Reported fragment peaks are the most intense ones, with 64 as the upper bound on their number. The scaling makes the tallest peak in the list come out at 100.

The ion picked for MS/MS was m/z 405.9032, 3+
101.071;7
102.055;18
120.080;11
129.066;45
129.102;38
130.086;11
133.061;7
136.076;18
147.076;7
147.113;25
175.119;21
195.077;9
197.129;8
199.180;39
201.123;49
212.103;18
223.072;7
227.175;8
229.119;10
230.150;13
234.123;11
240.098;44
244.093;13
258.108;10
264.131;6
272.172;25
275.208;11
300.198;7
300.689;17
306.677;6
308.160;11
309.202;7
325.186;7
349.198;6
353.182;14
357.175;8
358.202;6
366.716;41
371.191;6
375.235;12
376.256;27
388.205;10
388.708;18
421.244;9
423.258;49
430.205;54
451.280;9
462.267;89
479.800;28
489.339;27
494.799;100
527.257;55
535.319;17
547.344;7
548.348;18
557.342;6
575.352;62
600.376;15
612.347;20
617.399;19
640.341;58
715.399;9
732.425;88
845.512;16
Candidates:
1. EQLIDQLTKK, probability 99%
Formula: C53H94N14O18; Monoisotopic mass: 1214.6871 Da; Organism: Akkermansia muciniphila
Annotated peaks: y6 (732.43) | y7^2+ (423.26) | b2-H2O (240.10) | y6^2+ (366.72) | y1-H2O (129.10) | y8^2+ (479.80) | y3 (376.26) | y4 (489.34) | y1 (147.11) | y5 (617.40) | a1 (102.06) | y5-NH3^2+ (300.69) | y9-NH3^2+ (535.32) | y7 (845.51) | y5-NH3 (600.38) | b3-H2O (353.18) | y1-NH3 (130.09) | y2 (275.21) | b2 (258.11) | y6-NH3 (715.40) | int IDQ (357.18) | y5-H2O^2+ (300.20) | imm(Q) (101.07) | y5^2+ (309.20) | b3 (371.19) | y6-NH3^2+ (358.20)

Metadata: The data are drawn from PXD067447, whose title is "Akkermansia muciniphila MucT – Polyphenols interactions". Species of origin: Akkermansia muciniphila ATCC BAA-835. The sample: strain: MucT (ATCC BAA-835); material: cells; medium: basal medium; treatment: vehicle control; time: 12 h. Digest: trypsin. The measurements used Orbitrap Exploris 480 as the mass spectrometer and HCD for fragmentation.